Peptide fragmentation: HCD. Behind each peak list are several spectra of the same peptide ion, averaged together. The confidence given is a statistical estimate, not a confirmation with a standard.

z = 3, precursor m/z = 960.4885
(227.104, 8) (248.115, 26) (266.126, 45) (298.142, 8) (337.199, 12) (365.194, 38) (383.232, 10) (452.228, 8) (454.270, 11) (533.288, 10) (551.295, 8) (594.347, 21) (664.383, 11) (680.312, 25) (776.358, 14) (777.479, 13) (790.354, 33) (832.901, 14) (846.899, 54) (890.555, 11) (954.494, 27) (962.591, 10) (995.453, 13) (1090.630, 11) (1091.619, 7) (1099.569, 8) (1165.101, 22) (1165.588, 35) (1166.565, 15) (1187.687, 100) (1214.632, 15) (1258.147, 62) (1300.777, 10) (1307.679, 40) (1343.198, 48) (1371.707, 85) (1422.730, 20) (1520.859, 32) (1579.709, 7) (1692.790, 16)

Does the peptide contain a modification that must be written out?
The answer is no.

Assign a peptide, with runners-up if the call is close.
HGAVSVMQYRDDGYLPEALLNYLVR, probability 0.99

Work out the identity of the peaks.
664.38: y5, 777.48: y6, 890.56: y7, 1090.63: y9, 1187.69: y10, 594.35: y10++, 1300.78: y11, 1520.86: y13, 1099.57: y18++, 1165.10: y19++, 1214.63: y20++, 1258.15: y21++, 1307.68: y22++, 1343.20: y23++, 1371.71: y24++, 266.13: b3, 365.19: b4, 452.23: b5, 551.30: b6, 680.31: b12++, 1579.71: b14, 790.35: b14++, 1692.79: b15, 846.90: b15++, 995.45: b18++, 1165.59: b21++, 248.12: b3-H2O, 533.29: b6-H2O, 337.20: a4, 954.49: precursor-H2O+++, 227.10: internal-PE, 298.14: internal-PEA, 1091.62: y9 iso1